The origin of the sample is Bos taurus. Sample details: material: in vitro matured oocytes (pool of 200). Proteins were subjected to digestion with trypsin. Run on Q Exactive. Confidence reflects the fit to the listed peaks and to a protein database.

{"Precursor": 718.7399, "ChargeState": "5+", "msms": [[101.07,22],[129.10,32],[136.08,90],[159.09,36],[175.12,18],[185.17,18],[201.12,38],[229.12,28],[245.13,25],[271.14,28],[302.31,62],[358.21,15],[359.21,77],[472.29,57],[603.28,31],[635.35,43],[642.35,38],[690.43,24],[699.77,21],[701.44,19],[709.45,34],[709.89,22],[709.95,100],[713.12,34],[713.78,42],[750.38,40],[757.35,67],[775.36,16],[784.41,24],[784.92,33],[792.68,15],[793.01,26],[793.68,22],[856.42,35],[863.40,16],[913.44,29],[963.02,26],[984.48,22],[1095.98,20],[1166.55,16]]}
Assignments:
- 175.12: y1
- 359.21: y3
- 472.29: y4
- 635.35: y5
- 750.38: y6
- 913.44: y7
- 792.68: y18 3+
- 863.40: y20 3+
- 775.36: b7
- 603.28: b5-H2O
- 757.35: b7-H2O
- 856.42: b8-H2O
- 984.48: b9-H2O
- 201.12: internal IS
- 101.07: imm. Q
- 136.08: imm. Y
- 159.09: imm. W
- 793.01: y18 3+ M+1
Top candidate: EAEKYPGVQLVWC(cam)QEEHKNMGYYDYISPR (90%)
Precursor error: +5.3 ppm
Explained intensity: 50%
Cleavages seen: 9 of 28
Protein: 2-oxoglutarate dehydrogenase-like, mitochondrial (OGDHL, A0A3Q1MWU4)
Protein positions: 1071-1099